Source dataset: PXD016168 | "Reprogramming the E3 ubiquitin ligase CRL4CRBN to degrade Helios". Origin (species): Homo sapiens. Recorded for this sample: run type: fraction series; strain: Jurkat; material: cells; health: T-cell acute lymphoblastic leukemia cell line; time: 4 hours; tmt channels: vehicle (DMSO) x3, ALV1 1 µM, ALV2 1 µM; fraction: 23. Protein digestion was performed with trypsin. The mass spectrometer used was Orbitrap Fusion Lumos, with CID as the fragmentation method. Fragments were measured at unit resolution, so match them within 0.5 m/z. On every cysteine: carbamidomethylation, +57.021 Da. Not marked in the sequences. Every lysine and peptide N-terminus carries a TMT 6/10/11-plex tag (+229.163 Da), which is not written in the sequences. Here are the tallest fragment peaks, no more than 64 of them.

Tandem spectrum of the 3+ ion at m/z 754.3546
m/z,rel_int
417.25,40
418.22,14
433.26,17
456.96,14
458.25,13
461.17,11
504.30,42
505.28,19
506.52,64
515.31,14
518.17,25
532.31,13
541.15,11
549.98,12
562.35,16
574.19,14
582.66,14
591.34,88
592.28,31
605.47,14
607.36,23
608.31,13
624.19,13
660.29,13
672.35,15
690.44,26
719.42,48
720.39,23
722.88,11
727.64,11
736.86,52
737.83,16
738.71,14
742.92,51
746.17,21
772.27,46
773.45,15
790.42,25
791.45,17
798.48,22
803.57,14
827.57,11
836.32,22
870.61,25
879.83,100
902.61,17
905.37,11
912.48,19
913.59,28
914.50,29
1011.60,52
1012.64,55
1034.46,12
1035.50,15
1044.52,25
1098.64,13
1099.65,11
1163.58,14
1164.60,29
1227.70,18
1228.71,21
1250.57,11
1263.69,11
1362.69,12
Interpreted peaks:
417.25	y3
504.30	y4
591.34	y5
719.42	y6
790.42	y7
1034.46	y9
1163.58	y10
1250.57	y11
902.61	y17^2
458.25	b2
515.31	b3
798.48	b6
912.48	b7
1011.60	b8
506.52	b8^2
1098.64	b9
549.98	b9^2
1227.70	b10
772.27	b13^2
879.83	b15^2
605.47	b10-H2O^2
870.61	b15-H2O^2
418.22	y3 M+1
505.28	y4 M+1
592.28	y5 M+1
720.39	y6 M+1
1099.65	b9 M+1
Candidate peptides:
#1 LN[Deamidated]GPGENVSEDEAQSSNQR: highly likely
Modified residues: deamidation on N2
Elemental formula: C87[13C]4H146N27[15N]O39
Calculated mass: 2260.0407 Da
Intensity explained: 52%
Backbone bonds with an ion: 12 of 18
Protein match: La-related protein 1B (LARP1B, Q659C4)
Residues: 52-70
Precursor neutral mass: 2260.042 Da
Residues the ladder does not order: L1-N2, P4-E6, D11-E12, N17-R19